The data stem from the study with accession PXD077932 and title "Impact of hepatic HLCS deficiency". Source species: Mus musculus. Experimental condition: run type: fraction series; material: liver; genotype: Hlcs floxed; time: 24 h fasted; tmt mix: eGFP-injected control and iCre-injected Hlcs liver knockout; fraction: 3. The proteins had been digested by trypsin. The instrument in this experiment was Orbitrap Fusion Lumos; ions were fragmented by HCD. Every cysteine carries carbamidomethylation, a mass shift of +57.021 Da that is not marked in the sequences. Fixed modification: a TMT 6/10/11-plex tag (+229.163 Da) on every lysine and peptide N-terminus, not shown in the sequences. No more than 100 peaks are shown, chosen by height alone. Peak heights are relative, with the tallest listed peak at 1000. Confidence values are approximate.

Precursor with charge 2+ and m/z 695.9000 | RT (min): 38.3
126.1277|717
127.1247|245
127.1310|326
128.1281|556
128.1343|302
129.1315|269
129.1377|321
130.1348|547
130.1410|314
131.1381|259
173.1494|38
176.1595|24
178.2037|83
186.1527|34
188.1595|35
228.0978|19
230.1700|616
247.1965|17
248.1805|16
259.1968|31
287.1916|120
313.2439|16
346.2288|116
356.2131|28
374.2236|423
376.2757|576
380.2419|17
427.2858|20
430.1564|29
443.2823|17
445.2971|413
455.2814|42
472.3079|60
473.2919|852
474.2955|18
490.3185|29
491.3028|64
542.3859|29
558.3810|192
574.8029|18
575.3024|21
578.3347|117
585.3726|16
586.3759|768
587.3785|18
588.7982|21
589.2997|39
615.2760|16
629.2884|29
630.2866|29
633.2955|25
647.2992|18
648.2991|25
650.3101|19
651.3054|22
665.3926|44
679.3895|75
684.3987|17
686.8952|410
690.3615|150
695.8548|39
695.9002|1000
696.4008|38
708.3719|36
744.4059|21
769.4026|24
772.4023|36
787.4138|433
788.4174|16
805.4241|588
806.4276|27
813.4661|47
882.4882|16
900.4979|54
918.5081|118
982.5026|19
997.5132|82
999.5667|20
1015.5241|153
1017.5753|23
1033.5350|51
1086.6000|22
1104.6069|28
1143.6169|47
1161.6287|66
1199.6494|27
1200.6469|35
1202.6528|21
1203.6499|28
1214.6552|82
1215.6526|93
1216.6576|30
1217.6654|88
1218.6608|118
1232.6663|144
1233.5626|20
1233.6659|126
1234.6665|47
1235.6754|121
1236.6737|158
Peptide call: no confident match
Precursor neutral mass: 1389.785 Da